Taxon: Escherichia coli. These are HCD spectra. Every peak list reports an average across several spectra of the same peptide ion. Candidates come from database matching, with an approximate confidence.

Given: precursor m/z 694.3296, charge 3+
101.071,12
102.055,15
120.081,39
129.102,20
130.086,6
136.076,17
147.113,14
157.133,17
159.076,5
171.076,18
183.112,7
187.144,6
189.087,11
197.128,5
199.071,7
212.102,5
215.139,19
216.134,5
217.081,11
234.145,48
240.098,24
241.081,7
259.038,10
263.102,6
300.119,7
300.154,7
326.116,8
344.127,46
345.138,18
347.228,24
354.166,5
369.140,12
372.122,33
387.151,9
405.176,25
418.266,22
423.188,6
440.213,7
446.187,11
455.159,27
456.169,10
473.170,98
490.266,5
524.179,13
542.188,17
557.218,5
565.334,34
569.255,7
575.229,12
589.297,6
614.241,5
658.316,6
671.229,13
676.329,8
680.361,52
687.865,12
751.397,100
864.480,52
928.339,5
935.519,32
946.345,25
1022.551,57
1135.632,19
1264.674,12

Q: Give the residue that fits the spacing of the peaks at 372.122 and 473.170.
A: The spacing comes out at 101.048. That corresponds to threonine (T), residue mass 101.048.

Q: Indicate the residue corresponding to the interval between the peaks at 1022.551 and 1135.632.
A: Gap of 113.081 observed, consistent with residue mass 113.084 for leucine or isoleucine (L/I).

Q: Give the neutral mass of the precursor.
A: Take the m/z, subtract 1.00728, multiply what remains by 3, and you get 2079.967 Da.

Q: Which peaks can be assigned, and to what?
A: 751.40 -> y7+ | 473.17 -> b4+ | 1022.55 -> y10+ | 680.36 -> y6+ | 864.48 -> y8+ | 234.15 -> y2+ | 344.13 -> a3+ | 120.08 -> imm F | 565.33 -> y5+ | 372.12 -> b3+ | 935.52 -> y9+ | 455.16 -> b4-H2O+ | 946.35 -> b8+ | 405.18 -> internal ADFA | 347.23 -> y3+ | 418.27 -> y4+ | 129.10 -> y1-H2O+ | 1135.63 -> y11+ | 215.14 -> internal IT | 345.14 -> internal SEQ | 171.08 -> internal TS-H2O | 542.19 -> b5-H2O+ | 102.06 -> imm E | 147.11 -> y1+ | 671.23 -> b6-H2O+ | 1264.67 -> y12+ | 369.14 -> internal EQE-H2O | 687.87 -> y13-H2O++ | 101.07 -> imm Q | 189.09 -> internal TS | 217.08 -> internal SE | 446.19 -> internal TSEQ | 259.04 -> b2+ | 456.17 -> b4-H2O+ 13C | 387.15 -> internal EQE | 300.15 -> internal LAD | 199.07 -> internal SE-H2O | 263.10 -> internal DF | 130.09 -> y1-NH3+ | 187.14 -> internal IT-CO | 216.13 -> y2-H2O+ | 159.08 -> internal SA | 928.34 -> b8-H2O+ | 197.13 -> internal IT-H2O

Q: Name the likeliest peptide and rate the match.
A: C(pyrocam)DITSEQELSALADFAISK
Reliability: 99%

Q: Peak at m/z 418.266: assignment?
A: Assignment for m/z 418.266: y4+, i.e. the last 4 residues (AISK), charge 1+.

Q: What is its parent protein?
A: 7alpha-hydroxysteroid dehydrogenase (hdhA, P0AET8), residues 67 to 85.

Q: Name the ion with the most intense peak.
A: m/z 751.397 is labelled y7+, which refers to the last 7 residues (ADFAISK), charge 1+.